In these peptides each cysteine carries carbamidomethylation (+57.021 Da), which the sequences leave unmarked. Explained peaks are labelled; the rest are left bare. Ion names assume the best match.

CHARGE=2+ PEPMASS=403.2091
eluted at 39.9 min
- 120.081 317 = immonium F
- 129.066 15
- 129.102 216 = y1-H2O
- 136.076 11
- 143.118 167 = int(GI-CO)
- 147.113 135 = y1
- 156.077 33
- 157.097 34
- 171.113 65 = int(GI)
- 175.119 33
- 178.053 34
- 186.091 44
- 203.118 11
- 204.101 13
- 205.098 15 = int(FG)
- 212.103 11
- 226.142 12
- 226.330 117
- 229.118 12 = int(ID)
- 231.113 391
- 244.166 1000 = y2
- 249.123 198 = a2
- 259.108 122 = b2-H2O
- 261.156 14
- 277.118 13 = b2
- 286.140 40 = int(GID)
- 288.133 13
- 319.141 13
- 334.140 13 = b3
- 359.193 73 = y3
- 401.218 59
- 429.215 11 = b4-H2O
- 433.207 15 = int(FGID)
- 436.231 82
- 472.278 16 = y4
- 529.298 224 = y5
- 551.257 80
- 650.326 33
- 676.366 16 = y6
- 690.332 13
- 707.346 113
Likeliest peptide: EFGIDPK
Probability: 99%
Lower-ranked matches: n/a
PTMs: none | Theoretical neutral mass: 804.4018 Da | Error: +2.3 ppm | Backbone bonds with an ion: 6 of 6 | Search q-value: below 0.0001 | Protein match: Glucose-6-phosphate isomerase (Gpi, Q6P6V0) | Position in protein: 255-261 | Taxon: Rattus norvegicus | Residues whose order the peaks leave open: none

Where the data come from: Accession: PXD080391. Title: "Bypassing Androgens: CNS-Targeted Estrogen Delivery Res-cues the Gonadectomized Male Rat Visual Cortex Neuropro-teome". Sample source (organism): Rattus norvegicus. Sample conditions: strain: Brown Norway; material: visual cortex; treatment: orchiectomy. Protein cleavage by trypsin. Instrument used: Orbitrap Exploris 480.